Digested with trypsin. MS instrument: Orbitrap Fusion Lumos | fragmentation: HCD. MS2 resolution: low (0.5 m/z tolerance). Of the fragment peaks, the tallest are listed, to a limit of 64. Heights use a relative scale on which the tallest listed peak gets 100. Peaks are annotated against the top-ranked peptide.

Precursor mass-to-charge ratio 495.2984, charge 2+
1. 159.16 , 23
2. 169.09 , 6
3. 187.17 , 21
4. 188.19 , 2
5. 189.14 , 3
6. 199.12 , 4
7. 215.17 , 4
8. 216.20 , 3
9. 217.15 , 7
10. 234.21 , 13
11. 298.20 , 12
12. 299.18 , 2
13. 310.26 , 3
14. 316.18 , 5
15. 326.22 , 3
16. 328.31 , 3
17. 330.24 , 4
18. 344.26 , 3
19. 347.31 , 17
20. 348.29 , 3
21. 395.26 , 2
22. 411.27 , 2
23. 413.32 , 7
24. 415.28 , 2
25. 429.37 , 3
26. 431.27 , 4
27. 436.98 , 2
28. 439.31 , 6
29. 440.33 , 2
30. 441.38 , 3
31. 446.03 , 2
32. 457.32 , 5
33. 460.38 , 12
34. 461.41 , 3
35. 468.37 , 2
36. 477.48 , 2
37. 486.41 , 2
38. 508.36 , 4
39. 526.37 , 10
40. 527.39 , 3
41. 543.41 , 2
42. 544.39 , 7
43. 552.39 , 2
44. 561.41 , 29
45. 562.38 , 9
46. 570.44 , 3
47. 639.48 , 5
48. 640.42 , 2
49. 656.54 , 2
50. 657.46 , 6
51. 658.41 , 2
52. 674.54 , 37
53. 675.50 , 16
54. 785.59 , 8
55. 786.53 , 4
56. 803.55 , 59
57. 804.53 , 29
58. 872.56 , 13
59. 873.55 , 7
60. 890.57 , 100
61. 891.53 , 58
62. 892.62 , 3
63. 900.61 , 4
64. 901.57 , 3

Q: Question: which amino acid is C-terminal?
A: Lysine [K].

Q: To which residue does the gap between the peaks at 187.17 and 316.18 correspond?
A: The residue mass of glutamate (E) is 129.04, which matches the gap of 129.01.

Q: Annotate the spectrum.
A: 890.57 -> y8 | 803.55 -> y7 | 891.53 -> y8 iso1 | 674.54 -> y6 | 561.41 -> y5 | 804.53 -> y7 iso1 | 159.16 -> a2 | 187.17 -> b2 | 347.31 -> y3 | 675.50 -> y6 iso1 | 872.56 -> y8-H2O | 234.21 -> y2 | 460.38 -> y4 | 298.20 -> b3-H2O | 562.38 -> y5 iso1 | 785.59 -> y7-H2O | 217.15 -> y2-NH3 | 544.39 -> y5-NH3 | 169.09 -> b2-H2O | 657.46 -> y6-NH3 | 316.18 -> b3 | 330.24 -> y3-NH3 | 461.41 -> y4 iso1 | 429.37 -> b4 | 486.41 -> precursor-H2O^2 | 411.27 -> b4-H2O | 656.54 -> y6-H2O | 658.41 -> y6-NH3 iso1 | 543.41 -> y5-H2O

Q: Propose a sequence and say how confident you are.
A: VSELTLLSK (prob. 0.99)

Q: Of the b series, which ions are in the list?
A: b2, b3 and b4.

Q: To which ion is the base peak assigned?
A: The ion observed at m/z 890.57 is y8. It represents the last 8 residues (SELTLLSK), charge 1+.